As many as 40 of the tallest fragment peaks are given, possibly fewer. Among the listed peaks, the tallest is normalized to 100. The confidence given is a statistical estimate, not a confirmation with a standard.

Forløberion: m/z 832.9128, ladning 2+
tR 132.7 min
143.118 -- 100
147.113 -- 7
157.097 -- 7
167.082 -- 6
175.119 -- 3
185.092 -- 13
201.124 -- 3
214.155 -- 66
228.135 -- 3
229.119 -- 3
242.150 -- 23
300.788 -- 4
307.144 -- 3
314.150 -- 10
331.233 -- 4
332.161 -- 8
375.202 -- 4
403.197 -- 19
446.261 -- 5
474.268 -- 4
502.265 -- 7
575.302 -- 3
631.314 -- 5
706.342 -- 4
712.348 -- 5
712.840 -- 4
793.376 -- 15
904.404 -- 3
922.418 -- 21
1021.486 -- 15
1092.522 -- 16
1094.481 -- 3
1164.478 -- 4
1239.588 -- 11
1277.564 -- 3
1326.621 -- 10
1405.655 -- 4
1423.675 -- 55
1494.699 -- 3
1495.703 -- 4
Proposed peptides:
1. [Carbamidomethyl]-IAPSFAVESMEDALK | likely
Precursor neutral mass: 1663.811 Da
Peak annotations: 143.118 a1, 147.113 y1, 157.097 PS-CO internal, 167.082 PS-H2O internal, 185.092 PS internal, 201.124 VE-CO internal, 214.155 a2, 229.119 VE internal, 242.150 b2, 314.150 PSF-H2O internal, 331.233 y3, 332.161 PSF internal, 403.197 APSF internal, 446.261 y4, 502.265 PSFAV internal, 575.302 y5, 706.342 y6, 712.348 y13^2, 793.376 y7, 904.404 y8-H2O, 922.418 y8, 1021.486 y9, 1092.522 y10, 1239.588 y11, 1326.621 y12, 1423.675 y13, 1494.699 y14, 1495.703 y14 iso1

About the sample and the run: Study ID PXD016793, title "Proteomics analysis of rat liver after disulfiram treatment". The sample analysed here came from Rattus norvegicus. Experimental condition: strain: Sprague-Dawley; material: liver; treatment: disulfiram; dose: 100 mg/kg body weight; medium: standard diet; time: 12 weeks. The protease here was trypsin. Which instrument and fragmentation? Q Exactive and HCD.